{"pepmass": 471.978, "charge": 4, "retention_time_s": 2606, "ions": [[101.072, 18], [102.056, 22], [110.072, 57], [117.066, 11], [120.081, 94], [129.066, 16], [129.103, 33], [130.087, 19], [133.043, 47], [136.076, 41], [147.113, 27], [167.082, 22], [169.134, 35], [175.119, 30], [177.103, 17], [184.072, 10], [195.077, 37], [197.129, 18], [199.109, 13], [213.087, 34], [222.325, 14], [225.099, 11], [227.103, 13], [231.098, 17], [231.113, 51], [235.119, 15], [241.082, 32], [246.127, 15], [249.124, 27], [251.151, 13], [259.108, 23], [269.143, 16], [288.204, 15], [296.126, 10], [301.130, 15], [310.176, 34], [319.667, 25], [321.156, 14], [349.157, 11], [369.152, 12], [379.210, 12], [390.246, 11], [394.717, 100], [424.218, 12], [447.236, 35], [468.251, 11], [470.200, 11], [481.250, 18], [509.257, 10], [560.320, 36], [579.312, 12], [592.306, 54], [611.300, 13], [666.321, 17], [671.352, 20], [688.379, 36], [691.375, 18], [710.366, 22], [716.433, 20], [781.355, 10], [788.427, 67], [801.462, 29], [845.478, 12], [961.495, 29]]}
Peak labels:
mz,ion
147.11,y1+ +K
310.18,y2+ +Y
447.24,y3+ +H
560.32,y4+ +L
688.38,y5+ +Q
801.46,y6+ +L
961.50,y7+ +C(cam)
481.25,y7++
579.31,y9++ +PV
509.26,y13+++
129.10,y1-H2O+
130.09,y1-NH3+
671.35,y5-NH3+
241.08,b2-H2O+
102.06,a1+
231.10,a2+
369.15,int(GSHS)
379.21,int(QLH)
101.07,immonium Q
110.07,immonium H
133.04,immonium C(cam)
136.08,immonium Y
Possible peptides:
1. EETGSHSPVC(cam)LQLHYK (near certain, 99%)
Modified residues: carbamidomethylation on C10
Cleavages seen: 9 of 15
From protein: Autophagy-related protein 2 homolog B (ATG2B, Q96BY7)
Protein positions: 635-650
Observed mass: 1883.883 Da
Probable co-eluting peptide: EFGSGFPVSDSKR, charge 3, m/z 471.57; its peaks: y1+ 175.12, y3+ 390.25, y5+ 592.31, y6+ 691.38, y7+ 788.43

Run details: Biological source: Homo sapiens. Sample details: material: kidney tissue; method: LC-MS/MS, Q Exactive HF. The proteins had been digested by trypsin. Method used for fragmentation: HCD.